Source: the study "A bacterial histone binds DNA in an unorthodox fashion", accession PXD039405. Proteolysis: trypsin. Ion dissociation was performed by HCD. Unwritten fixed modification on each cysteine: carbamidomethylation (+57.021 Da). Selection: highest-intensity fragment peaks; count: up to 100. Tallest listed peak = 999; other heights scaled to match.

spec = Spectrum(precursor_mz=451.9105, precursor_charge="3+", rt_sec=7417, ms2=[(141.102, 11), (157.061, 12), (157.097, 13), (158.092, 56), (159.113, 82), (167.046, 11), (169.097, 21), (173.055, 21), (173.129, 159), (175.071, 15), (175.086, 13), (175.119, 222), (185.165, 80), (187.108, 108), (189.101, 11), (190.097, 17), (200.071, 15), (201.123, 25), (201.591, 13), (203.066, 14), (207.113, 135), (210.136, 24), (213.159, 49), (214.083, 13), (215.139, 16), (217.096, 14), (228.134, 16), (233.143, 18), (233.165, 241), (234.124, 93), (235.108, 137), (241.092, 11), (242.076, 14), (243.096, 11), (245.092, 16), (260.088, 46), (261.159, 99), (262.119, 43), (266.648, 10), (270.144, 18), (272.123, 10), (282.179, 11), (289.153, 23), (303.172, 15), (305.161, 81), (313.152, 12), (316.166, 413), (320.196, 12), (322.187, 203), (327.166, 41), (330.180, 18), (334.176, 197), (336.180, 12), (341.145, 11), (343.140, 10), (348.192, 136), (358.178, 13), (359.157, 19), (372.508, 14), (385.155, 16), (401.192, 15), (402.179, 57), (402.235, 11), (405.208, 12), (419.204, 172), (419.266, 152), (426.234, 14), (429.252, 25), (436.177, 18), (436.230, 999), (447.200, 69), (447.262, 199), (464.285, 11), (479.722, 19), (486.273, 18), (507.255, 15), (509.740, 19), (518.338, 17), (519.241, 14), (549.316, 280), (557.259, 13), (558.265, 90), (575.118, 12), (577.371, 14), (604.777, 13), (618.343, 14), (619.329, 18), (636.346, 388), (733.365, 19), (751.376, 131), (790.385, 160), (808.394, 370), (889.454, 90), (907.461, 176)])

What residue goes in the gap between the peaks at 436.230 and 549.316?
That is a gap of 113.086, so it matches leucine or isoleucine (L/I) (residue mass 113.084).

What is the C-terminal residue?
R (arginine).

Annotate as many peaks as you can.
157.097 -> int(VG), 158.092 -> y1-NH3, 159.113 -> a2, 169.097 -> b2-H2O, 173.055 -> int(GD), 173.129 -> int(SL-CO), 175.071 -> int(DS-CO), 175.119 -> y1, 185.165 -> int(IV-CO), 187.108 -> b2, 201.123 -> int(SL), 203.066 -> int(DS), 207.113 -> int(SF-CO), 213.159 -> int(IV), 217.096 -> int(SF-H2O), 228.134 -> int(LN), 233.165 -> int(FI-CO), 234.124 -> int(NF-CO), 235.108 -> int(SF), 242.076 -> int(GDS-H2O), 260.088 -> int(GDS), 261.159 -> int(FI), 262.119 -> int(NF), 266.648 -> y4-NH3²⁺, 272.123 -> int(VGD), 305.161 -> y2-NH3, 316.166 -> b3-H2O, 322.187 -> y2, 330.180 -> int(SFI-H2O), 334.176 -> b3, 348.192 -> int(SFI), 359.157 -> int(VGDS), 419.204 -> y3-NH3, 419.266 -> a4, 429.252 -> b4-H2O, 436.230 -> y3, 447.262 -> b4, 549.316 -> y4, 636.346 -> y5, 733.365 -> y6-H2O, 751.376 -> y6, 790.385 -> y7-H2O, 808.394 -> y7, 889.454 -> y8-H2O, 907.461 -> y8

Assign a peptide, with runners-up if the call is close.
{"VSFIVGDSLNFR": "near certain"}